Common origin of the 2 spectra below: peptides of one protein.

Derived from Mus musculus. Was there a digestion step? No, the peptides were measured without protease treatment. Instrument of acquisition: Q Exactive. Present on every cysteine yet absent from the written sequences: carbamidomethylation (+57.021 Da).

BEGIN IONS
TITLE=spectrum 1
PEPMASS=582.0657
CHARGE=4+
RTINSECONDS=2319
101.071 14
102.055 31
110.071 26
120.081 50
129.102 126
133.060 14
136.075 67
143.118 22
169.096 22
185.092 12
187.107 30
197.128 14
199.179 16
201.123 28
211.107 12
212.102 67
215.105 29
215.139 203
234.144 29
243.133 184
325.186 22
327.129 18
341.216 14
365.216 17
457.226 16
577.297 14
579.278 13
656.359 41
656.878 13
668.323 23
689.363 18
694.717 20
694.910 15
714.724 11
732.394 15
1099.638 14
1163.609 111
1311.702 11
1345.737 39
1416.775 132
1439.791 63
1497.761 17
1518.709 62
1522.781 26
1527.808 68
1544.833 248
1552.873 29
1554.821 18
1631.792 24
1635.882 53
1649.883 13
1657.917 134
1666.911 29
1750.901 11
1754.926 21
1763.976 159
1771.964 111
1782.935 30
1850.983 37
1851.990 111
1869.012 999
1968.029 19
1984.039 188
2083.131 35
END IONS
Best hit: LEVDPNIQAVRTQEKEQIKS
Estimated confidence: 0.99
Fragment assignments: Imm-Q (101.07), Imm-E (102.06), PN internal (212.10), a(2) (215.14), y(2) (234.14), b(2) (243.13), PNI internal (325.19), DPN internal (327.13), b(4) (457.23), b(6) (668.32), y(11) (1345.74), y(12) (1416.78), y(13)-NH3 (1527.81), y(13) (1544.83), y(14) (1657.92), y(15)-NH3 (1754.93), y(15) (1771.96), y(16)-NH3 (1851.99), y(16) (1869.01), y(17) (1984.04)

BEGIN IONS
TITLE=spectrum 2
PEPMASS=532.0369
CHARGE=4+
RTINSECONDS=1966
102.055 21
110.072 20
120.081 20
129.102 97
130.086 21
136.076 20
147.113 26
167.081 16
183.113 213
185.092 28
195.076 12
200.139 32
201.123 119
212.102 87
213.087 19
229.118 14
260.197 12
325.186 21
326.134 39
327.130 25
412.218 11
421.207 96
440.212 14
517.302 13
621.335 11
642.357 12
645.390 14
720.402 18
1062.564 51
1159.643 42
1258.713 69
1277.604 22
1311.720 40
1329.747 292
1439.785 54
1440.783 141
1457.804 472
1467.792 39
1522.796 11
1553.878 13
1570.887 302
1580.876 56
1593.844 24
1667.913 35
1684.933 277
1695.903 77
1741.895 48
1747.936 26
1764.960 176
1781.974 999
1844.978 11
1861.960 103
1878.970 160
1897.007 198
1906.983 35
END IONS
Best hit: EVDPNIQAVRTQEKEQIK
Estimated confidence: 0.99
Fragment assignments: a(1) (102.06), y(1)-H2O (129.10), y(1)-NH3 (130.09), y(1) (147.11), DP-CO internal (185.09), a(2) (201.12), PN internal (212.10), DP internal (213.09), b(2) (229.12), y(2) (260.20), PNI internal (325.19), b(3)-H2O (326.13), DPN internal (327.13), DPNI internal (440.21), y(4) (517.30), y(5) (645.39), y(12)-H2O++ (720.40), y(9) (1159.64), y(10) (1258.71), y(11) (1329.75), y(12)-H2O (1439.79), y(12)-NH3 (1440.78), y(12) (1457.80), y(13) (1570.89), y(14)-NH3 (1667.91), y(14) (1684.93), y(15)-NH3 (1764.96), y(15) (1781.97), y(16) (1897.01)

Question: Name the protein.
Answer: Keratin, type II cytoskeletal 8 (Krt8, P11679).

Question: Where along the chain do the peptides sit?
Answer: LEVDPNIQAVRTQEKEQIKS (84-103), EVDPNIQAVRTQEKEQIK (85-102).

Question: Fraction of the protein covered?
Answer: 20/490 residues (4%).